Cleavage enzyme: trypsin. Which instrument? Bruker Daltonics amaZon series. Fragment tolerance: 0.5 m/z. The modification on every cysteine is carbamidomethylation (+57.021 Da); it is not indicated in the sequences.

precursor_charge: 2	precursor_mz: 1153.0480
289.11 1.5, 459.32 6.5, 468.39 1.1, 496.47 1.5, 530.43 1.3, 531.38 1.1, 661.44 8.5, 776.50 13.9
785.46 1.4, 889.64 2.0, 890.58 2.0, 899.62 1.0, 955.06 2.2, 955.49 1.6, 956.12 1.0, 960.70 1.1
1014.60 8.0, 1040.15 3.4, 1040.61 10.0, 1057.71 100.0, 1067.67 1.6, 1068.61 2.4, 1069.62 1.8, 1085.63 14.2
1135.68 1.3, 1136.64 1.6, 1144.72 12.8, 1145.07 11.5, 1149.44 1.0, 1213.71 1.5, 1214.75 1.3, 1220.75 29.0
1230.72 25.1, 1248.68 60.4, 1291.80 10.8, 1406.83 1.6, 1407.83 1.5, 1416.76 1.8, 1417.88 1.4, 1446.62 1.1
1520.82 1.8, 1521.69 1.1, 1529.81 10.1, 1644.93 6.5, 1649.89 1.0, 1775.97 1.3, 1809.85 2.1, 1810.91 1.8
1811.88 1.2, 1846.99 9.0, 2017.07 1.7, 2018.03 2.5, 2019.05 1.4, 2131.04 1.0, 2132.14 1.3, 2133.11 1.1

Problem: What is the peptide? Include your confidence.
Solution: ILGLVCENDAYPALDMAGLNR
Estimated confidence: near certain, 99%

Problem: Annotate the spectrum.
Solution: y(4) = 459.32 | y(5) = 530.43 | y(6) = 661.44 | y(7) = 776.50 | y(8) = 889.64 | y(10) = 1057.71 | y(11) = 1220.75 | y(12) = 1291.80 | y(16) = 1809.85 | y(17) 2+ = 955.06 | y(19) 2+ = 1040.15 | b(5) = 496.47 | b(9) = 1014.60 | b(10) = 1085.63 | b(11) = 1248.68 | b(13) = 1416.76 | b(14) = 1529.81 | b(15) = 1644.93 | b(16) = 1775.97 | b(17) = 1846.99 | b(19) = 2017.07 | b(10)-H2O = 1067.67 | b(10)-NH3 = 1068.61 | b(11)-H2O = 1230.72 | b(10)-NH3 iso1 = 1069.62 | b(13) iso1 = 1417.88 | y(16) iso1 = 1810.91 | b(19) iso1 = 2018.03

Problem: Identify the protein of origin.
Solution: Heterodisulfide reductase subunit A (DSCO28_47910, A0A5K7ZVE9, Desulfosarcina ovata), residues 646 to 666 (shared; other genes: 1).

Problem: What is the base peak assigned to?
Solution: m/z 1057.71 is identified as y(10), representing the last 10 residues (PALDMAGLNR), charge 1+.